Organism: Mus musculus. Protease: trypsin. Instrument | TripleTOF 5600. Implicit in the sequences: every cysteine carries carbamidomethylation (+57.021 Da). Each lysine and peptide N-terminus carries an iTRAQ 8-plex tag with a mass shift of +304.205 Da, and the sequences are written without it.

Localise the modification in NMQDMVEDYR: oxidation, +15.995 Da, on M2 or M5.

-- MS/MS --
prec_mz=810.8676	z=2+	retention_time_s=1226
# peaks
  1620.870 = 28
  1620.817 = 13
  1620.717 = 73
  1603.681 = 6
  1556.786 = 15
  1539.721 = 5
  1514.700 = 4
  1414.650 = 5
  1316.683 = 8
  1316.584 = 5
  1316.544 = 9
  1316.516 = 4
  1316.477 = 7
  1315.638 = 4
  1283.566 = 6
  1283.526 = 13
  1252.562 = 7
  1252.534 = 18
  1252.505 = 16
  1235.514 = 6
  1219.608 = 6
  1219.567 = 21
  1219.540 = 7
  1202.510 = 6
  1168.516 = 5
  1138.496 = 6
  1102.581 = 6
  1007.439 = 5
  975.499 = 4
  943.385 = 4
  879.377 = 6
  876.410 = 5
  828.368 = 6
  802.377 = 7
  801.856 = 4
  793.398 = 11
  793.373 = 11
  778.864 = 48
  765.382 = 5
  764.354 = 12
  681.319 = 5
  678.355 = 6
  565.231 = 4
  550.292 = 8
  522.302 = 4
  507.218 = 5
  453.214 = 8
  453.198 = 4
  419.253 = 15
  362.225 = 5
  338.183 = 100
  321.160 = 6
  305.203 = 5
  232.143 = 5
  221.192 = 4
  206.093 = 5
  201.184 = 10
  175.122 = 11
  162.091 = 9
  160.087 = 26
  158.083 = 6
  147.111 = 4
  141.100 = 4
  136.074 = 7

The modification is on M5: NMQDM[Oxidation]VEDYR. Judged by b2 at 550.292, b3 at 678.355 and b4 at 793.373, the fit is to M5 and not to M2.

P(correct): 99%
Fragment matches: y2 (338.183) | b1 (419.253) | y6-64 (764.354) | b4 (793.373) | y1 (175.122) | b2 (550.292) | y3 (453.214) | imm(Y) (136.074) | b8 (1283.566) | y2-17 (321.160) | b3 (678.355) | y6 (828.368) | y5 (681.319) | a4 (765.382) | b7 (1168.516) | y8-64 (1007.439) | precursor-18(2+) (801.856) | y4-17 (565.231) | a2 (522.302) | y7 (943.385)